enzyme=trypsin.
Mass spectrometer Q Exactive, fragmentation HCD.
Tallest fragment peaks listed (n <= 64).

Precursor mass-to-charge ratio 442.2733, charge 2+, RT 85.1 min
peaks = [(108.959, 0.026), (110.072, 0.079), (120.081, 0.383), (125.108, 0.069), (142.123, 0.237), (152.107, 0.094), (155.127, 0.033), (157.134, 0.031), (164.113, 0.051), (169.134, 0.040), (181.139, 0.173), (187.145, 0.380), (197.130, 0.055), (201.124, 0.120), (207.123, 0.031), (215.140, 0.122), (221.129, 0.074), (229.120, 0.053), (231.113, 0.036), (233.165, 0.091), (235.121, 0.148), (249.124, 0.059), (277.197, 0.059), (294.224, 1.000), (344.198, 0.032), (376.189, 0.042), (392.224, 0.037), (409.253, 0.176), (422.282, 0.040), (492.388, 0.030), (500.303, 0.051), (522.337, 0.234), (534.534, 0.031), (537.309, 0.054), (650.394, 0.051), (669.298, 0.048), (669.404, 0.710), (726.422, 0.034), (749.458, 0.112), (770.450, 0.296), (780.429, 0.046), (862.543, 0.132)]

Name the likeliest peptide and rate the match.
LTFLDLR(+6) [confident, 99%]

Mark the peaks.
181.139 = y1+; 294.224 = y2+; 409.253 = y3+; 522.337 = y4+; 669.404 = y5+; 770.450 = y6+; 215.140 = b2+; 164.113 = y1-NH3+; 277.197 = y2-NH3+; 392.224 = y3-NH3+; 197.130 = b2-H2O+; 344.198 = b3-H2O+; 187.145 = a2+; 201.124 = int. LD-CO; 221.129 = int. TF-CO; 229.120 = int. LD; 231.113 = int. TF-H2O; 249.124 = int. TF; 376.189 = int. FLD; 120.081 = imm(F)

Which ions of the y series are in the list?
y1, y2, y3, y4, y5 and y6.